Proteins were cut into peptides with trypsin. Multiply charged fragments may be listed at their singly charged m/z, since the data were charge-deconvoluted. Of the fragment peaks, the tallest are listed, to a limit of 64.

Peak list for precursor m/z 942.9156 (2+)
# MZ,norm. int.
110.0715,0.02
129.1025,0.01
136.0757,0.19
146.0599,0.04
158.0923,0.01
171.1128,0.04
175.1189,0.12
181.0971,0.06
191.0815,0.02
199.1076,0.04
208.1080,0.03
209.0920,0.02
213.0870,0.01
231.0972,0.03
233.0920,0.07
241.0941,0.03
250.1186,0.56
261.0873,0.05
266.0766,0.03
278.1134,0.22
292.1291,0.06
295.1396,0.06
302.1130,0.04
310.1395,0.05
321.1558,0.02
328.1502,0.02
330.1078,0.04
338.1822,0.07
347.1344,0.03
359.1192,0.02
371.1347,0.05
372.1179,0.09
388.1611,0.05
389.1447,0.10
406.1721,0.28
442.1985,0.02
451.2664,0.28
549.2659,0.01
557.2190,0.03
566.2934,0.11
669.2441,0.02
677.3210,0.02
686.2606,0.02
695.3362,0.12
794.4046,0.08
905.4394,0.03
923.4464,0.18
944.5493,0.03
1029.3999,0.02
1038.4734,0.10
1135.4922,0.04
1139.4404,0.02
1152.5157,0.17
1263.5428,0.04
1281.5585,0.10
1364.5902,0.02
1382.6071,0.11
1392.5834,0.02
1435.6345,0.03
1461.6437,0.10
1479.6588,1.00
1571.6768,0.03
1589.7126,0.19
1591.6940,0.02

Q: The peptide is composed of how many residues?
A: A total of 15 residues.

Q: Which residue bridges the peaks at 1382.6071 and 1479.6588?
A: Spacing 97.0517 -> proline (P), residue mass 97.0528.

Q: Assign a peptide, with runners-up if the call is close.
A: NYQPTENDEVEDLYR - almost certain, 99%

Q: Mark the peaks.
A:
* 175.1189 = y1
* 338.1822 = y2
* 451.2664 = y3
* 566.2934 = y4
* 695.3362 = y5
* 794.4046 = y6
* 923.4464 = y7
* 1038.4734 = y8
* 1152.5157 = y9
* 1281.5585 = y10
* 1382.6071 = y11
* 1479.6588 = y12
* 278.1134 = b2
* 406.1721 = b3
* 158.0923 = y1-NH3
* 321.1558 = y2-NH3
* 549.2659 = y4-NH3
* 677.3210 = y5-H2O
* 905.4394 = y7-H2O
* 1135.4922 = y9-NH3
* 1263.5428 = y10-H2O
* 1364.5902 = y11-H2O
* 1461.6437 = y12-H2O
* 1589.7126 = y13-H2O
* 261.0873 = b2-NH3
* 388.1611 = b3-H2O
* 389.1447 = b3-NH3
* 250.1186 = a2
* 171.1128 = int. PT-CO
* 181.0971 = int. PT-H2O
* 199.1076 = int. PT
* 213.0870 = int. TE-H2O
* 231.0972 = int. TE
* 292.1291 = int. YQ
* 310.1395 = int. PTE-H2O
* 328.1502 = int. PTE
* 359.1192 = int. END
* 557.2190 = int. PTEND
* 686.2606 = int. PTENDE
* 136.0757 = Imm-Y

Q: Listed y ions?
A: y1, y2, y3, y4, y5, y6, y7, y8, y9, y10, y11 and y12.

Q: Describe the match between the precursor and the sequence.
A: Theoretical m/z = 942.9160, thus error = -0.4 ppm.

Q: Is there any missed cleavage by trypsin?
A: No missed sites.